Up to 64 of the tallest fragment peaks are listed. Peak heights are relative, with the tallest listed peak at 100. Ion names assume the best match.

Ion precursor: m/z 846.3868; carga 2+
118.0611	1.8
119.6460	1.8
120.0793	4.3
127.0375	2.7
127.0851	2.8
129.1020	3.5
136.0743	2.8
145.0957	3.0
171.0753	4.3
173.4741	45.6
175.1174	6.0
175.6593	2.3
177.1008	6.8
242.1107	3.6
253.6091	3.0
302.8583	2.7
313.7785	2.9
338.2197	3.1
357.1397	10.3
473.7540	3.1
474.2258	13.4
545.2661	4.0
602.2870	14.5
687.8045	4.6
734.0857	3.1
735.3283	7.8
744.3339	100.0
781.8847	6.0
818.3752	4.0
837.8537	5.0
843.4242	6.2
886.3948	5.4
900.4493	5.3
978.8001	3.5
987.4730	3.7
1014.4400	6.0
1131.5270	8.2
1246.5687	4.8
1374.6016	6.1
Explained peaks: y1 = 175.1174; y4 = 474.2258; y5 = 545.2661; y6 = 602.2870; y8 = 843.4242; y9 = 900.4493; y10 = 987.4730; y12 = 1131.5270; y13 = 1246.5687; y15 = 1374.6016; y15^2 = 687.8045; y16^2 = 744.3339; y16-H2O^2 = 735.3283; a2 = 177.1008; precursor-NH3^2 = 837.8537; internal-P[+15.9949]G = 171.0753; internal-P[+15.9949]GA = 242.1107; internal-P[+15.9949]GAD = 357.1397; imm(F) = 120.0793
Assignment: GFP[+15.9949]GADGSSGP[+15.9949]KGAP[+15.9949]GER
Assignment confidence: 0.75
Measured neutral mass: 1690.759 Da

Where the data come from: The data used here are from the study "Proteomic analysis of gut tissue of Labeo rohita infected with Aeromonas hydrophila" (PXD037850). The sample was sourced from Labeo rohita. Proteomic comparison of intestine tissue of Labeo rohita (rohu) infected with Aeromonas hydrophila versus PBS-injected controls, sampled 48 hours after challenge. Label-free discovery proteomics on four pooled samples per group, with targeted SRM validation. Sample details: material: intestine tissue; treatment: vehicle (PBS injection); time: 48 hours post infection. Proteins were cut into peptides with trypsin. The measurements used Orbitrap Fusion as the mass spectrometer and HCD for fragmentation.